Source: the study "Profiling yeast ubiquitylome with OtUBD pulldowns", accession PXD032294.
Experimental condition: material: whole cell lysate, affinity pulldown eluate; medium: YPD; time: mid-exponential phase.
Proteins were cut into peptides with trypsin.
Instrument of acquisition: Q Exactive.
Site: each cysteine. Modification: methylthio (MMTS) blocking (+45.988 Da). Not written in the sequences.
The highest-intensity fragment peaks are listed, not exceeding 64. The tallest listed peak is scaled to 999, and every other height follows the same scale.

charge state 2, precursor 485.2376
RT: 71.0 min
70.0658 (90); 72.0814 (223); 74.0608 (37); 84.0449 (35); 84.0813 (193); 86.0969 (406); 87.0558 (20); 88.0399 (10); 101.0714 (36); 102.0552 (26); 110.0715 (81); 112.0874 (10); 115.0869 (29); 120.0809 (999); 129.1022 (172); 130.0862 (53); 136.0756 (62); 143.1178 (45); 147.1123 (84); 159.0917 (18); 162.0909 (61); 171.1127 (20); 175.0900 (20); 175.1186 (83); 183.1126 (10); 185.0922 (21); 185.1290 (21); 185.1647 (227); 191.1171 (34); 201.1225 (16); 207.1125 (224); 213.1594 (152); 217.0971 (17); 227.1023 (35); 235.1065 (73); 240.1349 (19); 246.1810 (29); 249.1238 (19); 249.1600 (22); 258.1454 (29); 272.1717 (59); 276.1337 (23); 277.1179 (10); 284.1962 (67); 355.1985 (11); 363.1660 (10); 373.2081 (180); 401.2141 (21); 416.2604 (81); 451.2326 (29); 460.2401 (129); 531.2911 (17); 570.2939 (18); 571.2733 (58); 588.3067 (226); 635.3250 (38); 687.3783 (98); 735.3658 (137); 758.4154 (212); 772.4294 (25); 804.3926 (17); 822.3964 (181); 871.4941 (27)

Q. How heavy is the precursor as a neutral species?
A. It is 968.461 Da, since (m/z − 1.00728) × 2 gives that value.

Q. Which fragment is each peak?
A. {"120.0809": "F immonium", "207.1125": "a2", "84.0813": "K-NH3 immonium", "822.3964": "y7", "373.2081": "y3", "129.1022": "y1-H2O", "735.3658": "y6", "460.2401": "y4", "70.0658": "P immonium", "147.1123": "y1", "235.1065": "b2", "571.2733": "y5-NH3", "130.0862": "y1-NH3", "101.0714": "Q immonium", "227.1023": "internal PE", "84.0449": "E-H2O immonium", "258.1454": "y2-H2O", "102.0552": "E immonium", "276.1337": "internal FQ", "185.0922": "internal SP", "570.2939": "y5-H2O", "804.3926": "y7-H2O", "217.0971": "b2-H2O", "355.1985": "y3-H2O", "363.1660": "internal SFQ"}

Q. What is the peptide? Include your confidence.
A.
#1 FSFQSPEK (99%)